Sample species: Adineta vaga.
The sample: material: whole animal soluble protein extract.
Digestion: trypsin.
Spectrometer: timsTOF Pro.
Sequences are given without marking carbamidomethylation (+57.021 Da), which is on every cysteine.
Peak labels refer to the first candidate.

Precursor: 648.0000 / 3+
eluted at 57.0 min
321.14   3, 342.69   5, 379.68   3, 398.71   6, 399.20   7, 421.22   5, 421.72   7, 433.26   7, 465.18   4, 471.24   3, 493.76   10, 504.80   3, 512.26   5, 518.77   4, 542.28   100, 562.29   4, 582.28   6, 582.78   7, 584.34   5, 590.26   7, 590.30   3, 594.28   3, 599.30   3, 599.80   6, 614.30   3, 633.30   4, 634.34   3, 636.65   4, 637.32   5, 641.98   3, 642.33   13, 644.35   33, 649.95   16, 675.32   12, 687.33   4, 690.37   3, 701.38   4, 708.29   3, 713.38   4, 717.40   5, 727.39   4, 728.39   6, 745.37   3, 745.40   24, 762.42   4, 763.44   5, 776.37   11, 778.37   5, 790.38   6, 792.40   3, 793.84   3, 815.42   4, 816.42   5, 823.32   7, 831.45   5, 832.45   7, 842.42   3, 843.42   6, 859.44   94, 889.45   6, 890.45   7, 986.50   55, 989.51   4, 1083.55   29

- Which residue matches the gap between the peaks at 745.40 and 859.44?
  The gap is 114.04, which matches asparagine (N), residue mass 114.04.

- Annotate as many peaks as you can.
  - y4, 512.26
- y5 +Y, 675.32
- y6 +T, 776.37
- y7 +I, 889.45
- y8 +P, 986.50
- y8^2+, 493.76
- y9 +P, 1083.55
- y9^2+, 542.28
- y10^2+ +N, 599.30
- b3 +IRY, 433.26
- b5 +PN, 644.35
- b6 +T, 745.40
- b7 +N, 859.44
- b11^2+, 634.34
- y6-H2O^2+, 379.68
- y10-H2O^2+, 590.30
- b6-H2O, 727.39
- b7-NH3, 842.42
- b7-H2O^2+, 421.22
- b7-NH3^2+, 421.72
- b9-NH3^2+, 518.77
- a6, 717.40
- a7, 831.45
- p-NH3^3+, 642.33
- internal-PITYS, 562.29
- y7 isotope, 890.45

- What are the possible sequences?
  IRYPNTNPPITYSMFK (99%)